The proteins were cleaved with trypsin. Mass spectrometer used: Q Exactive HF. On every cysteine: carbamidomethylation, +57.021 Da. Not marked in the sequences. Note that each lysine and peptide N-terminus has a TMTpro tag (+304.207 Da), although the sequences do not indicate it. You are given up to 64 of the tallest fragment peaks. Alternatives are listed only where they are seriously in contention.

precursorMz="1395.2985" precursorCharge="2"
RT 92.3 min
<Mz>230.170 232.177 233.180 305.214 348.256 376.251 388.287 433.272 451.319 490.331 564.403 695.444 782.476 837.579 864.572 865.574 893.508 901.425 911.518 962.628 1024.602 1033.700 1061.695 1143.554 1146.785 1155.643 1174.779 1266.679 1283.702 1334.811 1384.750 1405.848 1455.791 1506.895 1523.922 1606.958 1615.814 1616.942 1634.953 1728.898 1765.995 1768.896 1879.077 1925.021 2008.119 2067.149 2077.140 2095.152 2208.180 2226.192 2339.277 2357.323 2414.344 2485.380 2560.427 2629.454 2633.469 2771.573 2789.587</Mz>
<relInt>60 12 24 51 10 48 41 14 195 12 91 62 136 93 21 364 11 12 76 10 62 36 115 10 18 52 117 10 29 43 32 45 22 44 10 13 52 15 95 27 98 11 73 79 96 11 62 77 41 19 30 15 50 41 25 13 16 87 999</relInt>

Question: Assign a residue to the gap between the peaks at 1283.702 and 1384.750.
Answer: The gap equals 101.048 and corresponds to threonine (T), which has a residue mass of 101.048.

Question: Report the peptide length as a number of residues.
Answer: 17 residues long.

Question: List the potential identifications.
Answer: AGKPVICATQMLESMIK
Estimated confidence: very high

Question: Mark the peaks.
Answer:
- y1, 451.319
- y2, 564.403
- y3, 695.444
- y4, 782.476
- y5, 911.518
- y6, 1024.602
- y7, 1155.643
- y8, 1283.702
- y9, 1384.750
- y10, 1455.791
- y11, 1615.814
- y12, 1728.898
- y14, 1925.021
- y15, 2357.323
- y16, 2414.344
- b1, 376.251
- b2, 433.272
- b3, 865.574
- b4, 962.628
- b5, 1061.695
- b6, 1174.779
- b7, 1334.811
- b8, 1405.848
- b9, 1506.895
- b10, 1634.953
- b11, 1765.995
- b12, 1879.077
- b13, 2008.119
- b14, 2095.152
- b15, 2226.192
- b16, 2339.277
- y5-H2O, 893.508
- y8-NH3, 1266.679
- b10-H2O, 1616.942
- b14-H2O, 2077.140
- b15-H2O, 2208.180
- a1, 348.256
- a3, 837.579
- a5, 1033.700
- a6, 1146.785
- a10, 1606.958
- a14, 2067.149
- precursor, 2789.587
- internal-GK, 490.331
- cleaved tag, 305.214

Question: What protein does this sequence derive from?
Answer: Pyruvate kinase PKM (Pkm, P11980), residues 320 to 336; the same sequence is also encoded elsewhere (other genes: 3).